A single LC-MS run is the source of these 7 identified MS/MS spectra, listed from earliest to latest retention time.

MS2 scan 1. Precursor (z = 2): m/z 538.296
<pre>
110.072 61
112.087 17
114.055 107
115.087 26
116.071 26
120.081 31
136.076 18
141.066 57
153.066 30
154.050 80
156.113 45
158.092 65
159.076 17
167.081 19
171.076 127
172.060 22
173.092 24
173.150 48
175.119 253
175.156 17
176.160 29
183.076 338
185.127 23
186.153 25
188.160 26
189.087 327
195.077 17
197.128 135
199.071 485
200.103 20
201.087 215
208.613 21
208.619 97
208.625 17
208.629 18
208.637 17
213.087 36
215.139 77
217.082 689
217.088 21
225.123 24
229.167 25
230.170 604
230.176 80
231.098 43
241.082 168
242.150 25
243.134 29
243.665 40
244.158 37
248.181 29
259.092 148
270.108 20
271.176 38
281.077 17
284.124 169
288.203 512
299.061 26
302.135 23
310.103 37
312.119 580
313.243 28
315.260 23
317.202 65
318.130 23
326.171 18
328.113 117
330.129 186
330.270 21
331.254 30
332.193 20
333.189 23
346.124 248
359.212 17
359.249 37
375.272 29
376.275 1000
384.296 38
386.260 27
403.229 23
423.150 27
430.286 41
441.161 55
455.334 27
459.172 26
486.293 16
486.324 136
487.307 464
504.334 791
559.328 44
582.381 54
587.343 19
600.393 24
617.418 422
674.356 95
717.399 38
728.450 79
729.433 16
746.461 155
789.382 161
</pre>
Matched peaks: [(376.28, "y1 +K(+229.16)"), (504.33, "y2 +Q"), (617.42, "y3 +L"), (746.46, "y4 +E"), (114.06, "b1 +(+42.01)-A"), (201.09, "b2 +S"), (330.13, "b3 +E"), (459.17, "b4 +E"), (359.25, "y1-NH3"), (486.32, "y2-H2O"), (487.31, "y2-NH3"), (600.39, "y3-NH3"), (728.45, "y4-H2O"), (729.43, "y4-NH3"), (183.08, "b2-H2O"), (312.12, "b3-H2O"), (441.16, "b4-H2O"), (173.09, "a2"), (302.14, "a3"), (189.09, "internal SE-CO"), (199.07, "internal SE-H2O"), (215.14, "internal EL-CO"), (217.08, "internal SE"), (225.12, "internal EL-H2O"), (231.10, "internal EE-CO"), (241.08, "internal EE-H2O"), (242.15, "internal LQ"), (243.13, "internal EL"), (259.09, "internal EE"), (328.11, "internal SEE-H2O"), (346.12, "internal SEE"), (230.17, "whole tag")]
Putative IDs:
  (+42.01)-ASEELQK(+229.16) (0.99)
Theoretical neutral mass: 1074.5760 Da; Taxon: Homo sapiens; Residues the ladder does not order: none
Probably co-isolated: (+229.16)-SLEDDIR (2+), giving y1 175.12, y2 288.20, y3 403.23, b2 430.29, b3 559.33, b4 674.36, b5 789.38

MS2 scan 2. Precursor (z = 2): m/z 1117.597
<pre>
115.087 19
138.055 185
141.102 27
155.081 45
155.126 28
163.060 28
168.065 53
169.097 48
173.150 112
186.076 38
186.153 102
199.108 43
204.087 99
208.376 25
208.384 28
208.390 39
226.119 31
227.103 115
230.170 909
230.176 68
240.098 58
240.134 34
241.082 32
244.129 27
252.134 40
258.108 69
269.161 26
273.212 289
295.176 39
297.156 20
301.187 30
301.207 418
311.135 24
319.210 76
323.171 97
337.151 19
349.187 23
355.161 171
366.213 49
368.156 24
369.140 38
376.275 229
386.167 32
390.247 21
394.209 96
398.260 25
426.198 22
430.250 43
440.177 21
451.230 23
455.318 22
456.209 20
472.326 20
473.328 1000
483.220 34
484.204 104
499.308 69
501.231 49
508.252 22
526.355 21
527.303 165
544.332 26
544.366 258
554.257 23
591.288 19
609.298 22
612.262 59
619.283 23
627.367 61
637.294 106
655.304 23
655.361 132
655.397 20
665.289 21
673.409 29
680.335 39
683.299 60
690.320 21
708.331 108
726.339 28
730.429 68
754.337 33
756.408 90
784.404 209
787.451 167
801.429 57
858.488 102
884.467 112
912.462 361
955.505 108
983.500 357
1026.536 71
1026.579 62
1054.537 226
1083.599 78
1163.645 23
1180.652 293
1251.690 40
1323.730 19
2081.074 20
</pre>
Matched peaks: [(376.28, "y1 +K(+229.16)"), (473.33, "y2 +P"), (544.37, "y3 +A"), (673.41, "y4 +E"), (730.43, "y5 +G"), (787.45, "y6 +G"), (858.49, "y7 +A"), (1026.58, "y9 +PA"), (1083.60, "y10 +G"), (1180.65, "y11 +P"), (1251.69, "y12 +A"), (301.21, "b1 +(+229.16)-A"), (398.26, "b2 +P"), (527.30, "b3 +E"), (655.36, "b4 +Q"), (784.40, "b5 +E"), (912.46, "b6 +Q"), (983.50, "b7 +A"), (1054.54, "b8 +A"), (455.32, "y2-H2O"), (526.36, "y3-H2O"), (655.40, "y4-H2O"), (273.21, "a1"), (499.31, "a3"), (627.37, "a4"), (756.41, "a5"), (884.47, "a6"), (955.51, "a7"), (1026.54, "a8"), (141.10, "internal AP-CO"), (155.08, "internal PG"), (169.10, "internal AP"), (199.11, "internal PE-CO"), (226.12, "internal APG"), (227.10, "internal PE"), (240.10, "internal EQ-H2O"), (240.13, "internal AAP"), (252.13, "internal PGP"), (258.11, "internal EQ"), (297.16, "internal AAPG"), (323.17, "internal APGP"), (337.15, "internal PEQ-H2O"), (355.16, "internal PEQ"), (368.16, "internal QEQ-H2O"), (386.17, "internal QEQ"), (394.21, "internal PGPAA"), (451.23, "internal PGPAAG"), (483.22, "internal PAAGGE"), (484.20, "internal PEQE"), (612.26, "internal PEQEQ"), (683.30, "internal PEQEQA"), (230.17, "whole tag")]
Putative IDs:
  (+229.16)-APEQEQAAPGPAAGGEAPK(+229.16) (0.99)
Theoretical neutral mass: 2233.1745 Da; Taxon: Homo sapiens; Residues the ladder does not order: P11-A12

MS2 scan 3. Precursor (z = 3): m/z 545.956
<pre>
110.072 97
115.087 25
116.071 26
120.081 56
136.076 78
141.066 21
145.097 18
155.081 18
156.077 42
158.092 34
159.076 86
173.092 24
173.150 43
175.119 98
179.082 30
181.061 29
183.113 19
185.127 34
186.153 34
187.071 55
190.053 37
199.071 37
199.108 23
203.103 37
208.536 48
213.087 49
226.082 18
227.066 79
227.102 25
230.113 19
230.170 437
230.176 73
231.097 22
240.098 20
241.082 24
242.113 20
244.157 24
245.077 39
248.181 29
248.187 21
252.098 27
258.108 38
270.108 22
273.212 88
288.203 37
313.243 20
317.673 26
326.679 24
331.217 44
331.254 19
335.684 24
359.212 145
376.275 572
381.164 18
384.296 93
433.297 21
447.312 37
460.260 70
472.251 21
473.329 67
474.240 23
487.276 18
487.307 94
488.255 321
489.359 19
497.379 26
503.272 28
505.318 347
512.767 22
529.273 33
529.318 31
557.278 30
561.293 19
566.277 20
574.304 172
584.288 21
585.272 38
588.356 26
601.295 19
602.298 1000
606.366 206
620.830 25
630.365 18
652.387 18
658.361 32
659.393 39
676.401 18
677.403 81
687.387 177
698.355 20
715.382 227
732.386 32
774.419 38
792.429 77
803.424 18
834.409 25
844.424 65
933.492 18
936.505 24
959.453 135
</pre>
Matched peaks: [(376.28, "y1 +K(+229.16)"), (505.32, "y2 +E"), (606.37, "y3 +T"), (677.40, "y4 +A"), (792.43, "y5 +D"), (359.21, "b1 +(+229.16)-E"), (488.26, "b2 +E"), (602.30, "b3 +N"), (715.38, "b4 +I"), (844.42, "b5 +E"), (959.45, "b6 +D"), (487.31, "y2-H2O"), (244.16, "y2-H2O++"), (588.36, "y3-H2O"), (659.39, "y4-H2O"), (774.42, "y5-H2O"), (584.29, "b3-H2O"), (585.27, "b3-NH3"), (698.36, "b4-NH3"), (331.22, "a1"), (460.26, "a2"), (574.30, "a3"), (687.39, "a4"), (145.10, "internal AT-CO"), (155.08, "internal AT-H2O"), (159.08, "internal DA-CO"), (173.09, "internal AT"), (187.07, "internal DA"), (203.10, "internal TE-CO"), (213.09, "internal TE-H2O"), (227.07, "internal ED-H2O"), (231.10, "internal TE"), (245.08, "internal ED"), (230.17, "whole tag")]
Putative IDs:
  (+229.16)-EENIEDATEK(+229.16) (0.99)
Theoretical neutral mass: 1634.8405 Da; Taxon: Homo sapiens; Residues the ladder does not order: none

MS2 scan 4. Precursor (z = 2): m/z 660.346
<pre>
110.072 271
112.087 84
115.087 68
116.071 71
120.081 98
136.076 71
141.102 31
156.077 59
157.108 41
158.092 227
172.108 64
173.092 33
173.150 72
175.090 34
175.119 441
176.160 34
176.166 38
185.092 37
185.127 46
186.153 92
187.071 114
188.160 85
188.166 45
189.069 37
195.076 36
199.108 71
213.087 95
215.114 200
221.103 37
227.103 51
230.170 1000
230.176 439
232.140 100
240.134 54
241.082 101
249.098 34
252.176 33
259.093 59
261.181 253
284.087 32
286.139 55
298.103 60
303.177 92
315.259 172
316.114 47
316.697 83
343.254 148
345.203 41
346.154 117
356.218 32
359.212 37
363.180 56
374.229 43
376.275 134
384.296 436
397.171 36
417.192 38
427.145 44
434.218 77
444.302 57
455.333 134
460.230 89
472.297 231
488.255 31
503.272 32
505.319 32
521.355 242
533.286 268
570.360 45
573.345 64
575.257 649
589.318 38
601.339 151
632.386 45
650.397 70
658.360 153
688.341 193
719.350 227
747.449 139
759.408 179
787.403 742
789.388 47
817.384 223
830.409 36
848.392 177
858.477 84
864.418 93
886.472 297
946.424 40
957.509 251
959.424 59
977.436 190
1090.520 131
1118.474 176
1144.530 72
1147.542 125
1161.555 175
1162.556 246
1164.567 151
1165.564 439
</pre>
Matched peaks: [(175.12, "y1 +R"), (232.14, "y2 +G"), (363.18, "y3 +M"), (434.22, "y4 +A"), (533.29, "y5 +V"), (719.35, "y7 +GE"), (848.39, "y8 +E"), (977.44, "y9 +E"), (343.25, "b1 +(+229.16)-L"), (472.30, "b2 +E"), (601.34, "b3 +E"), (658.36, "b4 +G"), (787.40, "b5 +E"), (886.47, "b6 +V"), (957.51, "b7 +A"), (157.11, "y1-H2O"), (158.09, "y1-NH3"), (215.11, "y2-NH3"), (346.15, "y3-NH3"), (417.19, "y4-NH3"), (959.42, "y9-H2O"), (315.26, "a1"), (444.30, "a2"), (573.35, "a3"), (759.41, "a5"), (858.48, "a6"), (286.14, "internal GEV"), (298.10, "internal EEG-H2O"), (316.11, "internal EEG"), (112.09, "imm. R-NH3"), (230.17, "whole tag")]
Putative IDs:
  (+229.16)-LEEGEVAMGR (0.99)
Theoretical neutral mass: 1318.6754 Da; Taxon: Homo sapiens; Residues the ladder does not order: none

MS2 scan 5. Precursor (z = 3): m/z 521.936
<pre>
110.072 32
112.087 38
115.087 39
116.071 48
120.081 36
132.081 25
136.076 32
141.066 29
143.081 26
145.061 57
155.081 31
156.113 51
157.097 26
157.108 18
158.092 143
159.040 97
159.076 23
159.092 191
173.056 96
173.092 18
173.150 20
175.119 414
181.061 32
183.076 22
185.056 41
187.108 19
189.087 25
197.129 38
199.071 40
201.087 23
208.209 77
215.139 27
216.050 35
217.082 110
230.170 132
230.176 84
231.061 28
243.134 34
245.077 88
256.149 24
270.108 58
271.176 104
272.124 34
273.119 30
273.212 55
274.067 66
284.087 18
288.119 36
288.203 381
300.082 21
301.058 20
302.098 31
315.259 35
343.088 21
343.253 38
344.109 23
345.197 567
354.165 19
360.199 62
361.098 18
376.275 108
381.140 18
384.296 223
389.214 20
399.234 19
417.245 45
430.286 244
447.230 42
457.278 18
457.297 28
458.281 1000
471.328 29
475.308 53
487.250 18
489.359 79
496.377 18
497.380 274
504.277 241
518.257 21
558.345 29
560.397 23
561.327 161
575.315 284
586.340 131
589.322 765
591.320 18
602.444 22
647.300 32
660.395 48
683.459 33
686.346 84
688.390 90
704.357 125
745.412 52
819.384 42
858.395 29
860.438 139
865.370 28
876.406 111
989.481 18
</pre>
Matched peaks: [(175.12, "y1 +R"), (288.20, "y2 +L"), (417.25, "y3 +E"), (504.28, "y4 +S"), (575.32, "y5 +A"), (704.36, "y6 +E"), (819.38, "y7 +D"), (876.41, "y8 +G"), (345.20, "b1 +(+229.16)-D"), (458.28, "b2 +L"), (589.32, "b3 +M"), (688.39, "b4 +V"), (745.41, "b5 +G"), (860.44, "b6 +D"), (989.48, "b7 +E"), (157.11, "y1-H2O"), (158.09, "y1-NH3"), (271.18, "y2-NH3"), (399.23, "y3-H2O"), (487.25, "y4-NH3"), (686.35, "y6-H2O"), (858.40, "y8-H2O"), (430.29, "a2"), (561.33, "a3"), (660.40, "a4"), (141.07, "internal AS-H2O"), (145.06, "internal GD-CO"), (157.10, "internal VG"), (159.08, "internal AS"), (173.06, "internal GD"), (173.09, "internal EA-CO"), (183.08, "internal EA-H2O"), (189.09, "internal SE-CO"), (199.07, "internal SE-H2O"), (201.09, "internal EA"), (215.14, "internal EL-CO"), (217.08, "internal SE"), (243.13, "internal EL"), (245.08, "internal DE"), (270.11, "internal EAS-H2O"), (272.12, "internal VGD"), (284.09, "internal GDE-H2O"), (288.12, "internal EAS"), (302.10, "internal GDE"), (112.09, "imm. R-NH3"), (230.17, "whole tag")]
Putative IDs:
  (+229.16)-DLMVGDEASELR (0.99)
Theoretical neutral mass: 1562.7813 Da; Taxon: Homo sapiens; Residues the ladder does not order: none

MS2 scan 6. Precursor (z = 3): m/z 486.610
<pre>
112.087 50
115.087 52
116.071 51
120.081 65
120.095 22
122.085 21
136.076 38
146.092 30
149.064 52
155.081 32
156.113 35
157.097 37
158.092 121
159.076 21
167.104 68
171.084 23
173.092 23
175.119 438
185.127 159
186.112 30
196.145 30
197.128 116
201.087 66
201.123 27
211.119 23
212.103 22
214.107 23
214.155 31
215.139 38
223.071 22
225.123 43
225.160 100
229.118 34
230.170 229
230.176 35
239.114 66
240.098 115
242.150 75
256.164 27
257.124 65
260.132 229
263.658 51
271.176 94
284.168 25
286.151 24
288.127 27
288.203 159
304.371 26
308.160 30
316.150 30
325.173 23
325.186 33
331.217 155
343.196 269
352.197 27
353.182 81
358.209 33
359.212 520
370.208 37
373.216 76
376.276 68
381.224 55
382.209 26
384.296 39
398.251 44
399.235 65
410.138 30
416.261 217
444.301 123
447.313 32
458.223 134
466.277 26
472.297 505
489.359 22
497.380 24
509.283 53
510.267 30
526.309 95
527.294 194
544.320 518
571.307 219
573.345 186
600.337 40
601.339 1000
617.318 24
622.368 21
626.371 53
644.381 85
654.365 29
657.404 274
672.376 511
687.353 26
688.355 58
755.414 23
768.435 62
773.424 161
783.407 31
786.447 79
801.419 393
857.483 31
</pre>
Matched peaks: [(175.12, "y1 +R"), (288.20, "y2 +L"), (416.26, "y3 +Q"), (544.32, "y4 +Q"), (657.40, "y5 +I"), (786.45, "y6 +E"), (857.48, "y7 +A"), (359.21, "b1 +(+229.16)-E"), (472.30, "b2 +L"), (601.34, "b3 +E"), (672.38, "b4 +A"), (801.42, "b5 +E"), (158.09, "y1-NH3"), (271.18, "y2-NH3"), (398.25, "y3-H2O"), (399.24, "y3-NH3"), (526.31, "y4-H2O"), (527.29, "y4-NH3"), (768.44, "y6-H2O"), (654.37, "b4-H2O"), (783.41, "b5-H2O"), (331.22, "a1"), (444.30, "a2"), (573.35, "a3"), (644.38, "a4"), (773.42, "a5"), (173.09, "internal EA-CO"), (201.09, "internal EA"), (214.16, "internal IQ-CO"), (242.15, "internal IQ"), (257.12, "internal QQ"), (370.21, "internal IQQ"), (112.09, "imm. R-NH3"), (230.17, "whole tag")]
Putative IDs:
  (+229.16)-ELEAEIQQLR (0.99)
Theoretical neutral mass: 1456.8088 Da; Taxon: Homo sapiens; Residues the ladder does not order: none

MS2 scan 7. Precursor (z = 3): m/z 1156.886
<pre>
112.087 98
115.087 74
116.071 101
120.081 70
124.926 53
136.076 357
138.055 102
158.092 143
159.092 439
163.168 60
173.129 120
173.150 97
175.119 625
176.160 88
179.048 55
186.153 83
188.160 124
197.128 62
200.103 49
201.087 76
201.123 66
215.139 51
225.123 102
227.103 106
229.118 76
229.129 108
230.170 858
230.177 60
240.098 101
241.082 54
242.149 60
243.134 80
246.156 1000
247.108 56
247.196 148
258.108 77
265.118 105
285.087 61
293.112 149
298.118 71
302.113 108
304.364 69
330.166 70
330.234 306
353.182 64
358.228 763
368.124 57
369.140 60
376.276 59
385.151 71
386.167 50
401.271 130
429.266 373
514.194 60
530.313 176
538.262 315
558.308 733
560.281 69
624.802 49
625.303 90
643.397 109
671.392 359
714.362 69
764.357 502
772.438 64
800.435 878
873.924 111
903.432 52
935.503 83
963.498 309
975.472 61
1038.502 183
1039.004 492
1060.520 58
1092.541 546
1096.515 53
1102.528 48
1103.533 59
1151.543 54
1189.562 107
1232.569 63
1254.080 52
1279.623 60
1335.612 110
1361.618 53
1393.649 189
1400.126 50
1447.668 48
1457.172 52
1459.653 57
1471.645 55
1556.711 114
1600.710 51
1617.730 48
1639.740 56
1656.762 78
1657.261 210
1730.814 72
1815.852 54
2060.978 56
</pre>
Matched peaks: [(175.12, "y1 +R"), (246.16, "y2 +A"), (538.26, "y4 +YE"), (764.36, "y6 +PE"), (560.28, "y9++ +QAR"), (624.80, "y10++ +E"), (873.92, "y14++"), (1038.50, "y17++ +TVE"), (358.23, "b1 +(+229.16)-Q"), (429.27, "b2 +A"), (558.31, "b3 +E"), (671.39, "b4 +L"), (800.44, "b5 +E"), (963.50, "b6 +Y"), (1092.54, "b7 +E"), (1393.65, "b9 +WD"), (158.09, "y1-NH3"), (229.13, "y2-NH3"), (903.43, "y7-NH3"), (1102.53, "y9-NH3"), (1447.67, "y23-NH3++"), (330.23, "a1"), (401.27, "a2"), (530.31, "a3"), (643.40, "a4"), (772.44, "a5"), (935.50, "a6"), (173.13, "internal TV-CO"), (200.10, "internal QA"), (201.09, "internal AE"), (201.12, "internal TV"), (215.14, "internal EL-CO"), (225.12, "internal EL-H2O"), (227.10, "internal PE"), (229.12, "internal VE"), (240.10, "internal QE-H2O"), (242.15, "internal LQ"), (243.13, "internal EL"), (258.11, "internal QE"), (265.12, "internal EY-CO"), (293.11, "internal EY"), (302.11, "internal WD"), (330.17, "internal TVE"), (386.17, "internal QQE"), (112.09, "imm. R-NH3"), (136.08, "imm. Y"), (159.09, "imm. W"), (230.17, "whole tag"), (1103.53, "y9-NH3 M+1")]
Putative IDs:
  (+229.16)-QAELEYEWDTVELQQEEQARPEYEAR (0.99)
Theoretical neutral mass: 3467.6320 Da; Taxon: Homo sapiens; Residues the ladder does not order: W8-D9, T10-E12, L13-E16, Q18-R20, P21-E22, Y23-E24

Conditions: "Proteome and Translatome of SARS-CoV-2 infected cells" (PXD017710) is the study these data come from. Sample species: Homo sapiens. Sample details: run type: fraction series; material: cells; fraction: 1. Cleaved with trypsin. These are HCD spectra acquired on Q Exactive HF.